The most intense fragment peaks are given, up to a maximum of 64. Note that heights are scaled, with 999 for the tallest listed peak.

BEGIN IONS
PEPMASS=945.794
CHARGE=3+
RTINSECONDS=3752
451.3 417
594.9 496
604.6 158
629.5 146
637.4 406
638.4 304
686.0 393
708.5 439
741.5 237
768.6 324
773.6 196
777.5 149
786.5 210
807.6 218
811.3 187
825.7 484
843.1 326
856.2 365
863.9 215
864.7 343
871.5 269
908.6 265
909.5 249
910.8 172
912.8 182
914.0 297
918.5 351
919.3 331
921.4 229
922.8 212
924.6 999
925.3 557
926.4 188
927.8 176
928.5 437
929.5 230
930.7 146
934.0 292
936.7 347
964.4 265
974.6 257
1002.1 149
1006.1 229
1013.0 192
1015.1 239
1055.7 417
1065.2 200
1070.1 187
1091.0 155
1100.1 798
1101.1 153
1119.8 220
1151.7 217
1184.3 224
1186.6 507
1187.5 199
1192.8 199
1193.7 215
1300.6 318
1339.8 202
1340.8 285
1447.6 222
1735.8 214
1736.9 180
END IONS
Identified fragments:
y(6) 811.3
y(7) +Y 974.6
y(9) +PD 1186.6
y(10) +N 1300.6
y(11) +M(ox) 1447.6
b(5) 773.6
b(6) +Y 936.7
b(8)++ +HD 594.9
b(11)++ +SIM(ox) 768.6
b(12)++ +N 825.7
b(15)++ +PDY 1013.0
b(16)++ +N 1070.1
b(17)++ +V 1119.8
b(18)++ +E 1184.3
y(3)-H2O 451.3
b(6)-H2O 918.5
b(7)-H2O 1055.7
b(10)-H2O++ 686.0
b(14)-H2O++ 922.8
a(6) 908.6
y(9) iso1 1187.5
Ranking:
1. (tmtpro)-ANIVAYHDSIM(ox)NPDYNVEFFR [99%]
Theoretical neutral mass: 2834.3659 Da; Bond coverage: 11 of 20; Organism: Homo sapiens; Order not shown by the fragments: A1-A5, H7-D8, S9-I10, P13-D14, F19-R21

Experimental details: Sample organism: Homo sapiens. Conditions of this sample: strain: HEK293T; material: cultured cells; extract: AHA-labelled newly synthesized proteins, streptavidin enrichment. The digest was prepared with trypsin. Measured on Orbitrap Fusion Lumos (CID). The fragment scans are low resolution (about ±0.5 m/z).